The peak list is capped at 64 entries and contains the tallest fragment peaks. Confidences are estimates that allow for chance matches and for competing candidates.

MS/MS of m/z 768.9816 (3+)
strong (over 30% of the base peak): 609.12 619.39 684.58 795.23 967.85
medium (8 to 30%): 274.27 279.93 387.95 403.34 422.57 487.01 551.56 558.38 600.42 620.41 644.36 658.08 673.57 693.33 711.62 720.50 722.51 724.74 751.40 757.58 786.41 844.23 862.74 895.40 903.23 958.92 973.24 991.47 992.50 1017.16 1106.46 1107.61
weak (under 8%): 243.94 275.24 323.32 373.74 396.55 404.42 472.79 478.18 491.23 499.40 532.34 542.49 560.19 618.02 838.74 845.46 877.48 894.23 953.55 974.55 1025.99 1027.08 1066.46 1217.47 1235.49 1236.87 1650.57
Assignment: (+229.16)-RGDSES(+79.97)EEDEQDSEEVR
P(correct): 0.95
Runners-up: nothing close
Monoisotopic mass: 2303.9230 Da | Precursor error: -0.0 ppm | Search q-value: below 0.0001 | From protein: Splicing factor C9orf78 (C9orf78, Q9NZ63) | Organism: Homo sapiens | Stretches of unproven order: R1-D3, S6-E7, V16-R17
Identified fragments:
274.27 → y2+
279.93 → b3++
323.32 → b4++
387.95 → b5++
403.34 → y3+
422.57 → b6-H3PO4++
487.01 → b7-H3PO4++
532.34 → y4+
551.56 → b8-H3PO4++
558.38 → b3+
600.42 → b8++
609.12 → b9-H3PO4++
619.39 → y5+
620.41 → y5+ M+1
658.08 → b9++
673.57 → b10-H3PO4++
722.51 → b10++
757.58 → y12-H2O++ or b5-NH3+
786.41 → b11++
795.23 → b12-H3PO4++
838.74 → b13-H3PO4++
844.23 → b12++
903.23 → b14-H3PO4++
967.85 → b15-H3PO4++
974.55 → y8-NH3+
991.47 → y8+
992.50 → y8+ M+1
1017.16 → b16-H3PO4++
1106.46 → y9+
1217.47 → y10-H2O+
1235.49 → y10+

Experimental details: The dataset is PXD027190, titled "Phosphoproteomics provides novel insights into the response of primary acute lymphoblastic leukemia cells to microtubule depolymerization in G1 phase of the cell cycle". The sample was taken from Homo sapiens. Proteolysis was carried out with trypsin. The data come from Orbitrap Fusion Lumos. Expect fragment mass errors of up to 0.5 m/z.